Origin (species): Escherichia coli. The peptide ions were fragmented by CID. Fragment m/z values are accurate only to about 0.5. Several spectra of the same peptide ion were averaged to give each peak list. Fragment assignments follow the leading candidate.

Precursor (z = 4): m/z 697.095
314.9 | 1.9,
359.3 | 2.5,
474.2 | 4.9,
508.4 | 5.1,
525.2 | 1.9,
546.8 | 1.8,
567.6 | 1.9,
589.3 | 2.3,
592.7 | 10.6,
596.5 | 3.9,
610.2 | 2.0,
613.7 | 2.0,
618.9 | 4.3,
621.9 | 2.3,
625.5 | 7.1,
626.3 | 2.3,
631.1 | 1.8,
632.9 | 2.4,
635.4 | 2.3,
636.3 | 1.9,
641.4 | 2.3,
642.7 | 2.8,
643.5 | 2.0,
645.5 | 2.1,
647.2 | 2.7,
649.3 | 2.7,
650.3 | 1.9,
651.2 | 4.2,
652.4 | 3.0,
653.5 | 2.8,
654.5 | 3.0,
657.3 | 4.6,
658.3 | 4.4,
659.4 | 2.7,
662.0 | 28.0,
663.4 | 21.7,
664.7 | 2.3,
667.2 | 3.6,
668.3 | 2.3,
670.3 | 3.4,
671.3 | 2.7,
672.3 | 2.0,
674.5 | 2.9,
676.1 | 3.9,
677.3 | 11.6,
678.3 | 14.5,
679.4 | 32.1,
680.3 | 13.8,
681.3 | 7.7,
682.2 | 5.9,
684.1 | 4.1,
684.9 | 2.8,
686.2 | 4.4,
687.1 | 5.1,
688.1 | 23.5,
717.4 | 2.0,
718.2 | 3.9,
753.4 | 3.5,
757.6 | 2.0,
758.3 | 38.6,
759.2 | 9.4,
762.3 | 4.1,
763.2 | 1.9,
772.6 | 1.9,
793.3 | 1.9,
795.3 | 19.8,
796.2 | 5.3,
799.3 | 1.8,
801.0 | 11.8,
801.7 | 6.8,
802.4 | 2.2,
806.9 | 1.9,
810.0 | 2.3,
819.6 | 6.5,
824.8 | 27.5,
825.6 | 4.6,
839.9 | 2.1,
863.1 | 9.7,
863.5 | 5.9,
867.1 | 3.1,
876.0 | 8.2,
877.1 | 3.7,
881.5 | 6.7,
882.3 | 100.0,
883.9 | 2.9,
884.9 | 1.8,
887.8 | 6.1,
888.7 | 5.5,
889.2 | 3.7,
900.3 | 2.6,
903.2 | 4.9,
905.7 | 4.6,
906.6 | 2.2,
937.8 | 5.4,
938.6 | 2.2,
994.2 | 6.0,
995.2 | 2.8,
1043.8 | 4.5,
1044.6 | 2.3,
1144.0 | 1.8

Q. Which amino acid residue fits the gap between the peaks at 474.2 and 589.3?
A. Measured gap 115.1 versus residue mass 115.0: a match to aspartate (D).

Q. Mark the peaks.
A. 474.2 [y(4)] | 589.3 [y(5) +D] | 592.7 [y(15)^3+] | 663.4 [y(17)^3+ +LV] | 758.3 [y(19)^3+ +WV] | 801.0 [y(20)^3+ +Q] | 824.8 [y(21)^3+ +A] | 863.1 [y(22)^3+ +D] | 876.0 [y(23)-H2O^3+]

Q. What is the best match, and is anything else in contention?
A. AAGDAQWVLVHDAARPC(+57.02)LHQDDLAR
Estimated probability: 99%

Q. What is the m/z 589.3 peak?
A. The ion y(5) accounts for m/z 589.3: the last 5 residues (DDLAR), charge 1+.

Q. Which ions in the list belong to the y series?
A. y4, y5, y15, y17, y19, y20, y21 and y22.

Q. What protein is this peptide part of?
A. 2-C-methyl-D-erythritol 4-phosphate cytidylyltransferase (ispD, Q46893), residues 95 to 119.